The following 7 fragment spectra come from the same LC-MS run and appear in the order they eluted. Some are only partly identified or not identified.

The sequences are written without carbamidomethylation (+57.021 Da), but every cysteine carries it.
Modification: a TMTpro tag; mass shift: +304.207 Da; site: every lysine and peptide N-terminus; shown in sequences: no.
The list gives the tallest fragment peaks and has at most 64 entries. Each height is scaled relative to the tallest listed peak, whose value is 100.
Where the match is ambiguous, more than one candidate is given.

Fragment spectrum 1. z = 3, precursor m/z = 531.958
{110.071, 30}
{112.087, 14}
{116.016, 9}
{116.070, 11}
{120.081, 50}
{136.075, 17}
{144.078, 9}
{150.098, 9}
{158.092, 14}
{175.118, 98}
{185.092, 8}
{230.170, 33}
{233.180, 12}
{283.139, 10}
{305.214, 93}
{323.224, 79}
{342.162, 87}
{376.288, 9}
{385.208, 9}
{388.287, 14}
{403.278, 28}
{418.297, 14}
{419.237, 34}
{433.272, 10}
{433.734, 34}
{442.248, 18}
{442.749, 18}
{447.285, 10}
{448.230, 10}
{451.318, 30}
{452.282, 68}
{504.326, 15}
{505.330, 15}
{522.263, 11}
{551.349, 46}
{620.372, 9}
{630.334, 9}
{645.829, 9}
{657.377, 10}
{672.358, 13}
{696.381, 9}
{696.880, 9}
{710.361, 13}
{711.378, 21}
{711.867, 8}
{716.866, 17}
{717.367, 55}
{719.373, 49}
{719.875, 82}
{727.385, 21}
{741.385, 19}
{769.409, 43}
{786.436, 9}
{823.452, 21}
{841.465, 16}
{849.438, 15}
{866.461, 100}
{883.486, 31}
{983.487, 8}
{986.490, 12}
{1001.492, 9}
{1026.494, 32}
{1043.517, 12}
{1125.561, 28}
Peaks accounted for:
175.118  y_1+
419.237  y_3+
786.436  y_6+
883.486  y_7+
442.248  y_7++
1043.517  y_8+
522.263  y_8++
452.282  b_1+
551.349  b_2+
711.378  b_3+
158.092  y_1-NH3+
672.358  y_5-NH3+
769.409  y_6-NH3+
385.208  y_6-NH3++
866.461  y_7-NH3+
433.734  y_7-NH3++
1026.494  y_8-NH3+
1125.561  y_9-NH3+
112.087  R-NH3 immonium
120.081  F immonium
305.214  intact tag
442.749  y_7++ 13C
Ranked matches:
#1 FVCPPNRPFR | secure, 99%
Bond coverage: 6 of 9
Neutral mass: 1592.852 Da
Stretches of unproven order: P5-R7, P8-F9

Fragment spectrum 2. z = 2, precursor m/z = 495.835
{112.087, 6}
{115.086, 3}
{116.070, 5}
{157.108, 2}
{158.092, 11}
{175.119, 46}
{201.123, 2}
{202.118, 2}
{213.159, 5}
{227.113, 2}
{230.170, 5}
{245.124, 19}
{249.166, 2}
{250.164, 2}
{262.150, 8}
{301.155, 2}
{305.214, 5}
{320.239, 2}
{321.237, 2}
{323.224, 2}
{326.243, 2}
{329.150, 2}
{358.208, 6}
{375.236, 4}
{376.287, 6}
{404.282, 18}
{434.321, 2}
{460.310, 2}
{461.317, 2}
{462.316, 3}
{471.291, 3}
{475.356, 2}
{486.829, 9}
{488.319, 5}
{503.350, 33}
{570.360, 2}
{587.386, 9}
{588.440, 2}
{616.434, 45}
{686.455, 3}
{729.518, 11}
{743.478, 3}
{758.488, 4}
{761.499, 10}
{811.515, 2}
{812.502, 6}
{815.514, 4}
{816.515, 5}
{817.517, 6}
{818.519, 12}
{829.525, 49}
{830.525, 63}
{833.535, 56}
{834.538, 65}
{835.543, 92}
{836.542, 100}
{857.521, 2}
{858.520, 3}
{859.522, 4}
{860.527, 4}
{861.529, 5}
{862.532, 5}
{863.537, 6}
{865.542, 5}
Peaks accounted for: nothing assigned
Ranked matches: unidentified
Neutral mass: 989.655 Da

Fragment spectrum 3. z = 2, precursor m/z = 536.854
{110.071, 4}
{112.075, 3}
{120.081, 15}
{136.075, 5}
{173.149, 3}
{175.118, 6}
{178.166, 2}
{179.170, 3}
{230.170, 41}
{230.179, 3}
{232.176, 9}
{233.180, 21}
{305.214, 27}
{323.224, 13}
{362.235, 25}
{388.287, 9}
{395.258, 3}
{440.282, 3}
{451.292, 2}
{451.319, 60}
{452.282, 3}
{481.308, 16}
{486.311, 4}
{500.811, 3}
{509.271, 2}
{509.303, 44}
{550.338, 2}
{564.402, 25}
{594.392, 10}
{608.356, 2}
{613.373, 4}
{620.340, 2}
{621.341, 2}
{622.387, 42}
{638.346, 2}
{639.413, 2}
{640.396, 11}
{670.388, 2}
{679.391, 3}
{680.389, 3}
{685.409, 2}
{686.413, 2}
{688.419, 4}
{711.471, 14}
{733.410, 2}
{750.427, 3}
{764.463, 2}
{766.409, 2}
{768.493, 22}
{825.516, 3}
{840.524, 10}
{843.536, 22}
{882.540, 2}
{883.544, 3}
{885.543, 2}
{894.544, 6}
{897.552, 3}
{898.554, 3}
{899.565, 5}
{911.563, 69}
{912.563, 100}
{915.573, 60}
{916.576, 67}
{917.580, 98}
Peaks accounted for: nothing assigned
Ranked matches: unknown
Neutral mass: 1071.693 Da

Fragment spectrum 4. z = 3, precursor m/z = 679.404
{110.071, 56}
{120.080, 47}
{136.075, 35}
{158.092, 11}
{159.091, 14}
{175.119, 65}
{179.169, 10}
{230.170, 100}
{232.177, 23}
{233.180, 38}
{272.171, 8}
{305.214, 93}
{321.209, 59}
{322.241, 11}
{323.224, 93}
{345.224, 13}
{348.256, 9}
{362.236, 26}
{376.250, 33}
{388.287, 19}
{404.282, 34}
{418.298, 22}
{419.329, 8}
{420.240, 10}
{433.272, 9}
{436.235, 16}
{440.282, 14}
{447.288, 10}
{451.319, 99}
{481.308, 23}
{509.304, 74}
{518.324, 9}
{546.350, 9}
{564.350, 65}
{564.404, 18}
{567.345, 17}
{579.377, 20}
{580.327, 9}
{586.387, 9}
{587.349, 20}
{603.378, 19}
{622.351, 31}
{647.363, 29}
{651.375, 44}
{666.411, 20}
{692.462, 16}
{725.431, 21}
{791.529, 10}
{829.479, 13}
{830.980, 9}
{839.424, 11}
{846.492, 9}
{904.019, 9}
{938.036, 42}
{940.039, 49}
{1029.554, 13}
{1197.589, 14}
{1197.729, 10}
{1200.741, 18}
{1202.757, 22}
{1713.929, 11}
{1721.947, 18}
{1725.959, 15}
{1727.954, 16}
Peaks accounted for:
175.119  y_1+
345.224  y_3+
587.349  y_5+
829.479  y_7+
1029.554  y_9+
830.980  y_13++
376.250  b_1+
447.288  b_2+
518.324  b_3+
725.431  b_9++
846.492  b_11++
158.092  y_1-NH3+
348.256  a_1+
305.214  intact tag
Ranked matches:
#1 AAAGKAELELELGR | probable, 90%
Bond coverage: 8 of 13
Neutral mass: 2035.190 Da
Stretches of unproven order: G4-K5, A6-E7, L8-E9, L10-E11, L12-G13

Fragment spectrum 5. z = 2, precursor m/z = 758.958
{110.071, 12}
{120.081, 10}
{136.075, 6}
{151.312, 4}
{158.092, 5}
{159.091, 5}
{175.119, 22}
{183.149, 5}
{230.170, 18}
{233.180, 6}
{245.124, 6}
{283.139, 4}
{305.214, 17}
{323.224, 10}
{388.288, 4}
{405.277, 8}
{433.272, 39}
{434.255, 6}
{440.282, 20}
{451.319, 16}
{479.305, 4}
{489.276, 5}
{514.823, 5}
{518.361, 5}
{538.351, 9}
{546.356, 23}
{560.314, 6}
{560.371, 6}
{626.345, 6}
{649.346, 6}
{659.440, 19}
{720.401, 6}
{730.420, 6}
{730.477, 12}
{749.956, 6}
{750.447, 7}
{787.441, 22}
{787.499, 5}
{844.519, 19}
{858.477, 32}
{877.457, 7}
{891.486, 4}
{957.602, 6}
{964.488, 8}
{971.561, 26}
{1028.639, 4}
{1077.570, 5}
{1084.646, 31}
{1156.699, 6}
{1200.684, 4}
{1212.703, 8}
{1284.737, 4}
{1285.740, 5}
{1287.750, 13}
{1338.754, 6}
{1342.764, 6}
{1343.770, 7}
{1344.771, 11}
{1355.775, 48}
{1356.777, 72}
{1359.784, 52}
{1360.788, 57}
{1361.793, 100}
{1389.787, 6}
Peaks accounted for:
175.119  y_1+
489.276  y_5+
560.314  y_6+
730.420  y_8+
787.441  y_9+
858.477  y_10+
971.561  y_11+
1084.646  y_12+
433.272  b_1+
546.356  b_2+
659.440  b_3+
730.477  b_4+
787.499  b_5+
844.519  b_6+
957.602  b_7+
1028.639  b_8+
1156.699  b_10+
158.092  y_1-NH3+
245.124  y_2-NH3+
405.277  a_1+
518.361  a_2+
749.956  parent-H2O++
750.447  parent-NH3++
305.214  intact tag
Ranked matches:
#1 QLLAGGIAGAVSR | secure, 99%
Bond coverage: 10 of 12
Neutral mass: 1515.901 Da
Stretches of unproven order: G9-A10, V11-S12

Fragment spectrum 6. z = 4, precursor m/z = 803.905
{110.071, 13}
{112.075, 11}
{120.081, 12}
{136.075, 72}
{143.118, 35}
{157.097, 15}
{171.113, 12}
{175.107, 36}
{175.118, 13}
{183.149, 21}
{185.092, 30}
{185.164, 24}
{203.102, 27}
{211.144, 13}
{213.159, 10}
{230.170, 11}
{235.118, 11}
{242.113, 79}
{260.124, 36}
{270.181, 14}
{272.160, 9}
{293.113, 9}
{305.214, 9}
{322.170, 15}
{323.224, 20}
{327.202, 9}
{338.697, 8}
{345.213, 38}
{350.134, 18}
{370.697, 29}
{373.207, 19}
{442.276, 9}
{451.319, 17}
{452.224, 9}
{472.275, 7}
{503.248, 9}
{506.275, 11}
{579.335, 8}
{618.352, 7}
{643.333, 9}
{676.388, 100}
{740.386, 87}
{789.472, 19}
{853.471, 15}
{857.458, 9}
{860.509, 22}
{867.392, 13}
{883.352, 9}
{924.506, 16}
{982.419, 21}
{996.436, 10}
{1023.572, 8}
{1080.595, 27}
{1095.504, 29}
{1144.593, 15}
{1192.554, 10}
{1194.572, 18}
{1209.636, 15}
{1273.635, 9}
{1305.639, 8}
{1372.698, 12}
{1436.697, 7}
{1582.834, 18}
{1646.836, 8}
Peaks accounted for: nothing assigned
Ranked matches: none found
Neutral mass: 3211.591 Da

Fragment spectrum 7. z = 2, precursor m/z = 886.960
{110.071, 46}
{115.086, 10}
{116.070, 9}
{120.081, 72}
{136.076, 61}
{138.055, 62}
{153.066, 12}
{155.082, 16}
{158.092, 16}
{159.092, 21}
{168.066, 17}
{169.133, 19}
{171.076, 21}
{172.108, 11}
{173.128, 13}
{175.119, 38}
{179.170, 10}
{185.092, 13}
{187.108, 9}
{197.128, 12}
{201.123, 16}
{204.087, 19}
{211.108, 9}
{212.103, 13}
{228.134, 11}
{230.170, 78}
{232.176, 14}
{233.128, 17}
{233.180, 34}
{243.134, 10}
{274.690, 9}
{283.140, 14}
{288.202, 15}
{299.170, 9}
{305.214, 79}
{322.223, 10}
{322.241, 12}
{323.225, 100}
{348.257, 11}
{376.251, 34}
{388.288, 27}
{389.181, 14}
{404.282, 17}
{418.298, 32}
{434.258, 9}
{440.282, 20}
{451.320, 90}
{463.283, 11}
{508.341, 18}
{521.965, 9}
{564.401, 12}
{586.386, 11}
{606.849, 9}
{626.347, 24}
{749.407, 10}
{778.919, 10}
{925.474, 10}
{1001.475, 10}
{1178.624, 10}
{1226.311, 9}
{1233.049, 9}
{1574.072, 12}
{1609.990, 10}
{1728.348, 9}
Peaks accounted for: nothing assigned
Ranked matches: not identified
Neutral mass: 1771.905 Da

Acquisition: Sample origin: Homo sapiens. The digestion used trypsin. Fragmentation by HCD; spectra measured on Orbitrap Exploris 480.